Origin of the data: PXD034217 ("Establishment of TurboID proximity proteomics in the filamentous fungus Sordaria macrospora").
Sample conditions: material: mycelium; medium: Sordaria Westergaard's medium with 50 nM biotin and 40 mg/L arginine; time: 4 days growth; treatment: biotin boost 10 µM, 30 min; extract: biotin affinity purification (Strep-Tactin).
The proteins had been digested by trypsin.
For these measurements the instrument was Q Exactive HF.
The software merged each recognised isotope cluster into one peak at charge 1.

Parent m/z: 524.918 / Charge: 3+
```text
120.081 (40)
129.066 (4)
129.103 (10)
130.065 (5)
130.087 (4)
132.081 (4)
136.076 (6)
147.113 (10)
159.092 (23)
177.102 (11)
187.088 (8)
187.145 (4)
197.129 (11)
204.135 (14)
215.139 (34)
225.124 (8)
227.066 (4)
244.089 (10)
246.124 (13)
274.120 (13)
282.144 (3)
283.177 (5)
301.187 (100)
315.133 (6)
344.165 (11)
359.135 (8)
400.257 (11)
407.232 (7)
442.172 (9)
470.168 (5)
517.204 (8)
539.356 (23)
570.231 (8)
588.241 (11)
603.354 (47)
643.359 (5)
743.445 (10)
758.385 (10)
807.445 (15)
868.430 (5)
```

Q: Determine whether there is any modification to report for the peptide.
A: No modifications to list.

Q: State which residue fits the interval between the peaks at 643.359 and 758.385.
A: For a gap of 115.026, the match is aspartate (D), with residue mass 115.027.

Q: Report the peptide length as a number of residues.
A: The peptide is 14 residues long.

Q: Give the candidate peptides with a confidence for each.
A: SWQDAVQDGWVPGK
Probability: 0.99

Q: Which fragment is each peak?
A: y1-H2O+ (129.10); y1-NH3+ (130.09); y1+ (147.11); imm(W) (159.09); VP internal (197.13); y2+ (204.14); a2+ (246.12); b2+ (274.12); y3-H2O+ (283.18); y3+ (301.19); DGW internal (359.14); y4+ (400.26); b4+ (517.20); b5-H2O+ (570.23); b5+ (588.24); y6+ (643.36); y7+ (758.39); y8-H2O+ (868.43)